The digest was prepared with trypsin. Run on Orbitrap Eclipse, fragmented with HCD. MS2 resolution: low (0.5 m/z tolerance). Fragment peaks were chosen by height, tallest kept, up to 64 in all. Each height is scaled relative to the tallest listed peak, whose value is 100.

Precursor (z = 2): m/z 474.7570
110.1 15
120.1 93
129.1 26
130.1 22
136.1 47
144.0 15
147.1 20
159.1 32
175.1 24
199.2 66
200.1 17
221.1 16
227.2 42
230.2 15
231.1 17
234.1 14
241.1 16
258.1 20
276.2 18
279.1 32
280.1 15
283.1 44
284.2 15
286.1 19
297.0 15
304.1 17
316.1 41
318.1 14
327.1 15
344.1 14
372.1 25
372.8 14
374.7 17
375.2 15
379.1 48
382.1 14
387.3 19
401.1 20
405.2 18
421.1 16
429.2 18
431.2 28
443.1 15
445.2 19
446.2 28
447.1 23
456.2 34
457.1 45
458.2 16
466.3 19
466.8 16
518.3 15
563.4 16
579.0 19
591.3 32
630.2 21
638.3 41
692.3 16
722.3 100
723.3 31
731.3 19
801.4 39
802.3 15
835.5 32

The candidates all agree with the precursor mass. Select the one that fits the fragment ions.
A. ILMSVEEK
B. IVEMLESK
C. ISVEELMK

ILMSVEEK, candidate A. b and y ions with a match: 9 for A, 5 for B and 5 for C.

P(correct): 99%
Identified fragments:
m/z 722.3: y6+
m/z 199.2: a2+
m/z 227.2: b2+
m/z 591.3: y5+
m/z 835.5: y7+
m/z 723.3: y6+ M+1
m/z 129.1: y1-H2O+
m/z 147.1: y1+
m/z 258.1: y2-H2O+
m/z 445.2: b4+
m/z 405.2: y3+
m/z 276.2: y2+